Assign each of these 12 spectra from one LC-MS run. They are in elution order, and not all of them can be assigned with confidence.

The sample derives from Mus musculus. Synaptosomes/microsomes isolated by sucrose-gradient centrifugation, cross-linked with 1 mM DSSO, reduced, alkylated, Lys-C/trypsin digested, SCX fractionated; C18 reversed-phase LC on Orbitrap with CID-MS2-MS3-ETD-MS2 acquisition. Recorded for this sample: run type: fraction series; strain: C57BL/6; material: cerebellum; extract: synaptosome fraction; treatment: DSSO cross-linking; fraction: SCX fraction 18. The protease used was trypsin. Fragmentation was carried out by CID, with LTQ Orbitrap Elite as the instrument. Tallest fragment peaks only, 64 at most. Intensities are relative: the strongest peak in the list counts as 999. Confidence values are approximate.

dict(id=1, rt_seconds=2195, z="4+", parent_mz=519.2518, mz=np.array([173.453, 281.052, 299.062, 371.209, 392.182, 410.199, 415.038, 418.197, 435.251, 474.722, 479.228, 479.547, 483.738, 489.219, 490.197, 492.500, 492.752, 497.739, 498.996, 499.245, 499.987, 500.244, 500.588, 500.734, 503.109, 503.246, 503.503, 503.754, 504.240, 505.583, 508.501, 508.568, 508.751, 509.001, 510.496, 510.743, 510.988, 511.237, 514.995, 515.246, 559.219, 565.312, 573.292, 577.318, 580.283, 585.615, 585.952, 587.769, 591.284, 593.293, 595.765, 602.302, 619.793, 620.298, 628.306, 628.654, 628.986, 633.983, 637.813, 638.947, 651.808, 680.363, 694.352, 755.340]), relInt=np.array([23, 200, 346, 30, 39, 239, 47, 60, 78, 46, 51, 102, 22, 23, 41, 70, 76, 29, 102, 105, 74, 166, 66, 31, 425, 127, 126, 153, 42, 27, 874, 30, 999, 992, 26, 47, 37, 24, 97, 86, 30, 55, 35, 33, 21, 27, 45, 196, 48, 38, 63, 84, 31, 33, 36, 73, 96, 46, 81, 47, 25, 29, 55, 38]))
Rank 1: [Carbamyl]-M[Oxidation]KQEPVKPEEGRDMANR (confidence 0.20); or M[Oxidation]K[Carbamyl]QEPVKPEEGRDMANR (confidence 0.15)
Marked peaks under the best match: 392.182 = y10³⁺ | 410.199 = y7²⁺ | 474.722 = y8²⁺ | 514.995 = p-NH3⁴⁺ | 515.246 = p-NH3⁴⁺+i | 559.219 = b4-NH3 | 585.952 = y15³⁺ | 587.769 = y10²⁺ | 619.793 = b10-NH3²⁺ | 620.298 = b10-NH3²⁺+i | 628.306 = b10²⁺ | 628.654 = y16³⁺ | 628.986 = y16³⁺+i | 755.340 = b6-NH3

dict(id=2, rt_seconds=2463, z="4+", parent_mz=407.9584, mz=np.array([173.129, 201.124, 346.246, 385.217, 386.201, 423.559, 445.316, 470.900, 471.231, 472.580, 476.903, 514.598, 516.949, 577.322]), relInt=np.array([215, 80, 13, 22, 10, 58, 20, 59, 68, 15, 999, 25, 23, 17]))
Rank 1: SLC[Carbamidomethyl]DAAHAQTEVAKK (confidence 0.90)
Backbone bonds with an ion: 6 of 14
Marked peaks: 173.129 = a2 | 201.124 = b2 | 346.246 = y3 | 385.217 = y11³⁺ | 386.201 = y14⁴⁺ | 423.559 = y12³⁺ | 445.316 = y4 | 476.903 = y13³⁺ | 514.598 = y14³⁺ | 577.322 = y11²⁺

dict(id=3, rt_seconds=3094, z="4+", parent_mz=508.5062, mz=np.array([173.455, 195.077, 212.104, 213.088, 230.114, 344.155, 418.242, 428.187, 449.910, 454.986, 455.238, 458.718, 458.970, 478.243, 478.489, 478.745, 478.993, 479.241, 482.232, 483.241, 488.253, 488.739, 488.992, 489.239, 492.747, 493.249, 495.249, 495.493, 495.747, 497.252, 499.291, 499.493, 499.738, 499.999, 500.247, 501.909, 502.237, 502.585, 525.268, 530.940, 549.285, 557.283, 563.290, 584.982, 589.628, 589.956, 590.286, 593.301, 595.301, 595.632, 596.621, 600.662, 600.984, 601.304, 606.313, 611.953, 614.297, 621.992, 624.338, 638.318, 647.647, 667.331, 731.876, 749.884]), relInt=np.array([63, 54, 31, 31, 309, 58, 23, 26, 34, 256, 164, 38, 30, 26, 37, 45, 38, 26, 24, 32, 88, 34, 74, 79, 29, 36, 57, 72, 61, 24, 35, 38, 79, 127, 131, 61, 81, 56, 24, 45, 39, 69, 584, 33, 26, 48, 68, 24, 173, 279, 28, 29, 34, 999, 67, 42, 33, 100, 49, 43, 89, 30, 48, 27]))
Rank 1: TQNPQN[Deamidated]HLLLSQEGHSAR (confidence 0.45)
Marked peaks: 212.104 = b2-H2O | 213.088 = b2-NH3 | 230.114 = b2 | 344.155 = b3 | 449.910 = y12³⁺ | 458.718 = b8-H2O²⁺ | 488.253 = y13³⁺ | 492.747 = y9²⁺ | 530.940 = y14³⁺ | 549.285 = y10²⁺ | 563.290 = y15³⁺ | 601.304 = y16³⁺ | 731.876 = y13²⁺

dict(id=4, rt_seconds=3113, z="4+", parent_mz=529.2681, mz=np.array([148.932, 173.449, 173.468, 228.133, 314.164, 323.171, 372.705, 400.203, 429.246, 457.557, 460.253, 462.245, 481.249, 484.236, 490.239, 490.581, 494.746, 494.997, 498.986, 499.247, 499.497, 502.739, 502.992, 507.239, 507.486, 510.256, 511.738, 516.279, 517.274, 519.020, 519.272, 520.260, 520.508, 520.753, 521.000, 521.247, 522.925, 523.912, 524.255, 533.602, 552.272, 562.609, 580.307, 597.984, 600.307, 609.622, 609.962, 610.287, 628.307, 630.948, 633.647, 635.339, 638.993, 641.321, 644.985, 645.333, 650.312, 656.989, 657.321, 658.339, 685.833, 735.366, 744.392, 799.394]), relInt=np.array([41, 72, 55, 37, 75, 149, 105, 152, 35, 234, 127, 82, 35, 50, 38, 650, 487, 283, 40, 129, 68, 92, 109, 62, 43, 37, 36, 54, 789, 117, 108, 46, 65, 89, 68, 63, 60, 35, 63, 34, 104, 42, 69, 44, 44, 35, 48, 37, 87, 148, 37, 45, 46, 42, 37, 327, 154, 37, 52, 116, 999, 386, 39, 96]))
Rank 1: KDLPREGDESTAAVQGN[Deamidated]GLR (confidence 0.80)
Marked peaks: 228.133 = int. VQ | 323.171 = y6²⁺ | 372.705 = y7²⁺ | 457.557 = b13³⁺ | 460.253 = y4 | 490.581 = b14³⁺ | 517.274 = y5 | 520.753 = b9²⁺ | 552.272 = b16³⁺ | 609.622 = b18³⁺ | 609.962 = b18³⁺+i | 628.307 = y6-NH3 | 645.333 = y6 | 650.312 = b12²⁺ | 685.833 = b13²⁺ | 735.366 = b14²⁺ | 799.394 = b15²⁺

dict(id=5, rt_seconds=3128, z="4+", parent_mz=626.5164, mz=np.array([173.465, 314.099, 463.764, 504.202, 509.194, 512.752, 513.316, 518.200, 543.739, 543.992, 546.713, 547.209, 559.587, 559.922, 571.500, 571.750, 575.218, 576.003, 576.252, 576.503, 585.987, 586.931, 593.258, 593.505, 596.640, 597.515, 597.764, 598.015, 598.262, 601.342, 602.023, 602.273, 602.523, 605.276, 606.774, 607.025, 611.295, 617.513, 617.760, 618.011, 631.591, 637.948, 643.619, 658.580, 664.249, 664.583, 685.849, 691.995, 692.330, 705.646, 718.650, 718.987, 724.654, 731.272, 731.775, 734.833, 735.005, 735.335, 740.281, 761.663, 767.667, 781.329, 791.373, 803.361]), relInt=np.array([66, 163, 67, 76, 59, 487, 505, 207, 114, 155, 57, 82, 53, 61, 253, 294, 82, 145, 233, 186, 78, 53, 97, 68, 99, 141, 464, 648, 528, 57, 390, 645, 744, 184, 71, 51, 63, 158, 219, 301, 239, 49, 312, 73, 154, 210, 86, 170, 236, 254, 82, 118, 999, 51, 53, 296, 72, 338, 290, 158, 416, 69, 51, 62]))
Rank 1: DSEGWDHAHGGGTGDTSRS[Phospho]PAGLR (confidence 0.75); or DSEGWDHAHGGGTGDTS[Phospho]RSPAGLR (confidence 0.10); or DSEGWDHAHGGGTGDT[Phospho]SRSPAGLR (confidence 0.05)
Marked peaks under the best match: 314.099 = b3-H2O | 463.764 = y9-H3PO4²⁺ | 509.194 = b9-H2O²⁺ | 512.752 = y9²⁺ | 513.316 = y5 | 518.200 = b9²⁺ | 543.739 = y21⁴⁺ | 543.992 = y21⁴⁺+i | 546.713 = b10²⁺ | 559.587 = y17³⁺ | 559.922 = y17³⁺+i | 576.003 = y22⁴⁺ | 576.252 = y22⁴⁺+i | 576.503 = y22⁴⁺+2i | 597.764 = y23⁴⁺ | 598.015 = y23⁴⁺+i | 598.262 = y23⁴⁺+2i | 602.023 = p-H3PO4⁴⁺ | 602.273 = p-H3PO4⁴⁺+i | 602.523 = p-H3PO4⁴⁺+2i | 605.276 = y18³⁺ | 643.619 = y19³⁺ | 664.249 = b19³⁺ | 664.583 = b19³⁺+i | 685.849 = y15-H3PO4²⁺ | 705.646 = y20³⁺ | 724.654 = y21³⁺ | 731.272 = b15-H2O²⁺ | 731.775 = b15-H2O²⁺+i | 734.833 = y15²⁺ | 735.335 = y15²⁺+i | 740.281 = b15²⁺ | 767.667 = y22³⁺ | 803.361 = y16²⁺

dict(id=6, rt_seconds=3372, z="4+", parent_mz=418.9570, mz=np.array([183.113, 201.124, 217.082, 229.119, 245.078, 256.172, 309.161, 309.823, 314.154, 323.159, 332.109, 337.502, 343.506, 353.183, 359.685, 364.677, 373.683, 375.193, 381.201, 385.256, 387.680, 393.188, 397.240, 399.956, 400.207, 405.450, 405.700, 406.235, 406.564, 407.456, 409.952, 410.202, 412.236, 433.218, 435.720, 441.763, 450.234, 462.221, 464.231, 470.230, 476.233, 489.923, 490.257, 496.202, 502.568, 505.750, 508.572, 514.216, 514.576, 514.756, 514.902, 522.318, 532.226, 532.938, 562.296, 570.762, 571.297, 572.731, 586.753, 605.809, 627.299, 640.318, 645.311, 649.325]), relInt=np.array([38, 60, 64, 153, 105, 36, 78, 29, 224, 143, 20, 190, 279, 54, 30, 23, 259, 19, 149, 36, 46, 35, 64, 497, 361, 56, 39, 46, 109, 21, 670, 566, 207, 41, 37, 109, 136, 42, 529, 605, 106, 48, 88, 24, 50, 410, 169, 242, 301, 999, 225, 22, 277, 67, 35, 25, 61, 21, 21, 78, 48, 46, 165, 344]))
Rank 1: IDESSLTGES[Formyl]DHVKK (confidence 0.35)
Marked peaks: 201.124 = a2 | 229.119 = b2 | 256.172 = y4²⁺ | 309.823 = y8³⁺ | 332.109 = int. DES | 343.506 = y9³⁺ | 381.201 = y10³⁺ | 435.720 = y7²⁺ | 464.231 = y8²⁺ | 505.750 = y9-H2O²⁺ | 514.216 = b5-H2O | 514.756 = y9²⁺ | 532.226 = b5 | 562.296 = y10-H2O²⁺ | 571.297 = y10²⁺ | 605.809 = y11-H2O²⁺ | 627.299 = b6-H2O | 645.311 = b6 | 649.325 = y12-H2O²⁺

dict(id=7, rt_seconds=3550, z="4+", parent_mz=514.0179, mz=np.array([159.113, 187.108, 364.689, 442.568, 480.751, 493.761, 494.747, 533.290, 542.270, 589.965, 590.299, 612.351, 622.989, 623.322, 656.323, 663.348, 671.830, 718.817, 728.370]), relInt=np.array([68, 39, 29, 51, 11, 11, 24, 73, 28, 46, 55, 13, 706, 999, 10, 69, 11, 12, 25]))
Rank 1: SVVNRGDPYPQEVGATVHK (confidence 0.90)
Backbone bonds with an ion: 6 of 18
Marked peaks: 159.113 = a2 | 187.108 = b2 | 364.689 = b7²⁺ | 442.568 = y12³⁺ | 494.747 = b9²⁺ | 533.290 = y10²⁺ | 589.965 = y16³⁺ | 590.299 = y16³⁺+i | 612.351 = y6 | 622.989 = y17³⁺ | 623.322 = y17³⁺+i | 663.348 = y12²⁺ | 671.830 = b12²⁺ | 728.370 = b7

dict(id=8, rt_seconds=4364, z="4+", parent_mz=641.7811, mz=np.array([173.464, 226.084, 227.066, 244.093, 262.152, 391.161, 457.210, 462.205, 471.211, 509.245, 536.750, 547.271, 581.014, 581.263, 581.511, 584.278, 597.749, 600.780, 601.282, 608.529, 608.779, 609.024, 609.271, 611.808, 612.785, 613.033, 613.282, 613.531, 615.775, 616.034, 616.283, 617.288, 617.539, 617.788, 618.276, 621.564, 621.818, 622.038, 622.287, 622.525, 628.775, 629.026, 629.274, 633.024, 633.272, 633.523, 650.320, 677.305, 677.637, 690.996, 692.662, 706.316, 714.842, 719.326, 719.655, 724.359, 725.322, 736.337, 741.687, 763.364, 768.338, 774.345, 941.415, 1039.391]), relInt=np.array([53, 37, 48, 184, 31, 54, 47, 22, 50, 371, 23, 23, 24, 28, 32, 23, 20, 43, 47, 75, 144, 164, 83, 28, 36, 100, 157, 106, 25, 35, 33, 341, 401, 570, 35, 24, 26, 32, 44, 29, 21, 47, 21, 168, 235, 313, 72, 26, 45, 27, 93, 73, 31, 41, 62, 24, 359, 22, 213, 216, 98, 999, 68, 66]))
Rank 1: DQFGSS[Phospho]HSLPEVQQHMREESR (confidence 0.40); or DQFGS[Phospho]SHSLPEVQQHMREESR (confidence 0.30); or DQFGSSHS[Phospho]LPEVQQHMREESR (confidence 0.25)
Marked peaks under the best match: 226.084 = b2-H2O | 227.066 = b2-NH3 | 244.093 = b2 | 262.152 = y2 | 391.161 = b3 | 471.211 = b9-H3PO4²⁺ | 509.245 = y12³⁺ | 536.750 = y8²⁺ | 581.014 = y19⁴⁺ | 581.263 = y19⁴⁺+i | 581.511 = y19⁴⁺+2i | 600.780 = y9²⁺ | 601.282 = y9²⁺+i | 617.288 = p-H3PO4⁴⁺ | 617.539 = p-H3PO4⁴⁺+i | 617.788 = p-H3PO4⁴⁺+2i | 650.320 = y10²⁺ | 677.305 = y16³⁺ | 677.637 = y16³⁺+i | 706.316 = y17³⁺ | 714.842 = y11²⁺ | 725.322 = b18³⁺ | 763.364 = y12²⁺ | 768.338 = b19³⁺ | 774.345 = y19³⁺ | 941.415 = b9-H3PO4 | 1039.391 = b9

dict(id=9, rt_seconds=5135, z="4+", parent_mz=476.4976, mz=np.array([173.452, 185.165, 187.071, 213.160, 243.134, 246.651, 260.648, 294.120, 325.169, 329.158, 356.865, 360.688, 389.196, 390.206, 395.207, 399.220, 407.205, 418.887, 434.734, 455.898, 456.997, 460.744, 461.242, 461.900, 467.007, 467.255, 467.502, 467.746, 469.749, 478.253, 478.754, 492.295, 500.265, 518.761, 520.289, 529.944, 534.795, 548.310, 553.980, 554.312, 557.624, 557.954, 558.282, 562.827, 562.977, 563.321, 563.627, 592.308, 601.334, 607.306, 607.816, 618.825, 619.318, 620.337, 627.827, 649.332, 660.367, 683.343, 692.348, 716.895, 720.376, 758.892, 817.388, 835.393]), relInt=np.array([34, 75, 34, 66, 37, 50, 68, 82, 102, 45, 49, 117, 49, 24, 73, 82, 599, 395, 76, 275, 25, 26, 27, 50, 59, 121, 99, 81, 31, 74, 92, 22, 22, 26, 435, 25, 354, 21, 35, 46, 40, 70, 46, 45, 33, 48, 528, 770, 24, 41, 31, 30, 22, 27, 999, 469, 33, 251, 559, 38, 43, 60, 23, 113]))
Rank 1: [Formyl]-HQLLEADISAHEDRLK (confidence 0.80)
Marked peaks: 187.071 = int. AD | 243.134 = int. LE | 260.648 = b4²⁺ | 294.120 = b2 | 325.169 = b5²⁺ | 356.865 = y9³⁺ | 360.688 = b6²⁺ | 389.196 = b3-H2O | 395.207 = y10³⁺ | 399.220 = y6²⁺ | 407.205 = b3 | 418.887 = y11³⁺ | 434.734 = y7²⁺ | 461.900 = y12³⁺ | 478.253 = y8²⁺ | 492.295 = a4 | 520.289 = b4 | 534.795 = y9²⁺ | 592.308 = y10²⁺ | 618.825 = y11-H2O²⁺ | 619.318 = y11-NH3²⁺ | 627.827 = y11²⁺ | 649.332 = b5 | 660.367 = y5 | 683.343 = y12-H2O²⁺ | 692.348 = y12²⁺ | 817.388 = b7-H2O | 835.393 = b7

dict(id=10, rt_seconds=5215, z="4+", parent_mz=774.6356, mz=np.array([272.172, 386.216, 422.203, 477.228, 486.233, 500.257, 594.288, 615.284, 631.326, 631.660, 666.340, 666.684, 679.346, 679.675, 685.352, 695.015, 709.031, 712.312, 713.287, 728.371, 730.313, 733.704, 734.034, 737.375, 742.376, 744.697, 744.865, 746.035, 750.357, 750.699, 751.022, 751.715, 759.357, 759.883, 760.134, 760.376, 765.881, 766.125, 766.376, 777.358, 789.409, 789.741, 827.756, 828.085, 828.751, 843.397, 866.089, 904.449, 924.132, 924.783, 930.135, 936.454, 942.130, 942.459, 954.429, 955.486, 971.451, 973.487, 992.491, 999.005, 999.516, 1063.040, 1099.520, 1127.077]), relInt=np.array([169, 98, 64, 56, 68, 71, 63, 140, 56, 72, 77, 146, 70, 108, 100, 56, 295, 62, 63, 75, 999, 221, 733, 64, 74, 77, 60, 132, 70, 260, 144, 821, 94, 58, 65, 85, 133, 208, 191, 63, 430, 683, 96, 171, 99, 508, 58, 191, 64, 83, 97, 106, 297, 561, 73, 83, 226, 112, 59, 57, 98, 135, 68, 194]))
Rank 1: none found

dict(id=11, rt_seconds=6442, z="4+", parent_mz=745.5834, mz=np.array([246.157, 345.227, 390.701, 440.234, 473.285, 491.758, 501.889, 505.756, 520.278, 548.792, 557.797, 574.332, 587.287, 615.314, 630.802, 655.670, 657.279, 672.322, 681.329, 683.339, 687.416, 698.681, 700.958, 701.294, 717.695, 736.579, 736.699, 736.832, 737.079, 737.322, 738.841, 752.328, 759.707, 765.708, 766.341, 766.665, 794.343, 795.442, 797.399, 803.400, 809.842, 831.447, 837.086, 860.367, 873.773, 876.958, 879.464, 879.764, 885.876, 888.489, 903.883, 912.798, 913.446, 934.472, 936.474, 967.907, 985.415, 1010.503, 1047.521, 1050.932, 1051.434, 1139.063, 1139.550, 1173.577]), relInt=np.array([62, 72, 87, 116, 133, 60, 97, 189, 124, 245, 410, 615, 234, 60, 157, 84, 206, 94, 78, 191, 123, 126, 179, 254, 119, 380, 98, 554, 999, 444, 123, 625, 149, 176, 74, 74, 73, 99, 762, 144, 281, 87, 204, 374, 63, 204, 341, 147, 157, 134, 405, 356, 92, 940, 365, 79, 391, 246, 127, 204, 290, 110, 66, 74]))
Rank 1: YKVEYPVMYSTDPEN[Deamidated]GHMFNC[Carbamidomethyl]IQR (confidence 0.80); or YKVEYPVMYSTDPENGHMFN[Deamidated]C[Carbamidomethyl]IQR (confidence 0.05)
Marked peaks under the best match: 390.701 = b6²⁺ | 440.234 = b7²⁺ | 501.889 = y12³⁺ | 505.756 = b8²⁺ | 520.278 = b4 | 587.287 = b9²⁺ | 630.802 = b10²⁺ | 657.279 = y16³⁺ | 672.322 = b11-H2O²⁺ | 681.329 = b11²⁺ | 683.339 = b5 | 700.958 = y17³⁺ | 701.294 = y17³⁺+i | 738.841 = b12²⁺ | 752.328 = y12²⁺ | 809.842 = y13²⁺ | 860.367 = y14²⁺ | 879.464 = b7 | 903.883 = y15²⁺ | 985.415 = y16²⁺ | 1010.503 = b8 | 1050.932 = y17²⁺ | 1051.434 = y17²⁺+i | 1173.577 = b9

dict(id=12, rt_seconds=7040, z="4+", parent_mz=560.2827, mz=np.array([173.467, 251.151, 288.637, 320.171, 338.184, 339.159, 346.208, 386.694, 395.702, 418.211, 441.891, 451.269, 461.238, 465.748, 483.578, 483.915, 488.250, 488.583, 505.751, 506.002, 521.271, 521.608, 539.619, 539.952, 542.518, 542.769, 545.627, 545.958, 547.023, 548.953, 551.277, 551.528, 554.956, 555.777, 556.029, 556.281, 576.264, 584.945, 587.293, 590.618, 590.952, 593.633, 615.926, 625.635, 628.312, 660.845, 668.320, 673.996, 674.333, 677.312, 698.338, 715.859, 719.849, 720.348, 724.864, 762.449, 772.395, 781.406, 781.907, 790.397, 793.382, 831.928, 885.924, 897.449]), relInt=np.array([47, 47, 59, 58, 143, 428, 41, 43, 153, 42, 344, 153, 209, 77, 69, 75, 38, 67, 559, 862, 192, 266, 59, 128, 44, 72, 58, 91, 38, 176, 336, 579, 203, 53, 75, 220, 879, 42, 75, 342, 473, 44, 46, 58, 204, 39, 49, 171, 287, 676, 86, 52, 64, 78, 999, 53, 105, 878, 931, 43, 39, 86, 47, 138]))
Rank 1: SLHLPSFDAHLTELTDDQAK (confidence 0.90)
Backbone bonds with an ion: 9 of 19
Marked peaks: 251.151 = int. LH | 288.637 = y5²⁺ | 320.171 = b3-H2O | 338.184 = b3 | 339.159 = y6²⁺ | 346.208 = y3 | 386.694 = y7-H2O²⁺ | 395.702 = y7²⁺ | 451.269 = b4 | 461.238 = y4 | 483.578 = b13³⁺ | 483.915 = b13³⁺+i | 521.271 = b14³⁺ | 521.608 = b14³⁺+i | 554.956 = b15³⁺ | 555.777 = p-H2O⁴⁺ | 556.029 = p-NH3⁴⁺ | 576.264 = y5 | 674.333 = b18³⁺ | 677.312 = y6 | 715.859 = b13-H2O²⁺ | 719.849 = y13-H2O²⁺ | 720.348 = y13-H2O²⁺+i | 724.864 = b13²⁺ | 781.406 = b14²⁺ | 781.907 = b14²⁺+i | 790.397 = y7 | 793.382 = y14-H2O²⁺ | 831.928 = b15²⁺ | 885.924 = y16-NH3²⁺ | 897.449 = b8